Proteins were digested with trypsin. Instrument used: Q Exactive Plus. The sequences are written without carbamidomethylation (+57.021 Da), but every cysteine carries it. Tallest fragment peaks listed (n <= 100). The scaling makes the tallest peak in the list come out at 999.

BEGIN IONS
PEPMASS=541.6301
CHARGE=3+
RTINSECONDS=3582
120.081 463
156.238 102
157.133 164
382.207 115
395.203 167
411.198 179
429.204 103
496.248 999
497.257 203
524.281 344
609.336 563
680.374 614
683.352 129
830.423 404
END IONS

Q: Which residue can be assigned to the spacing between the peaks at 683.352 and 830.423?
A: The match is phenylalanine (F): gap 147.071, residue mass 147.068.

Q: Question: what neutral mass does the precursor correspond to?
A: From (m/z − 1.00728) × 3 we get 1621.868 Da.

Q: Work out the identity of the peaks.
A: imm F at 120.081, b4 at 382.207, y3 at 395.203, y4 at 496.248, y5 at 609.336, y6 at 680.374, b7 at 683.352, b8 at 830.423

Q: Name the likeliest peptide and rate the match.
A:
1. IPGNIGMFLALTGYR (0.99)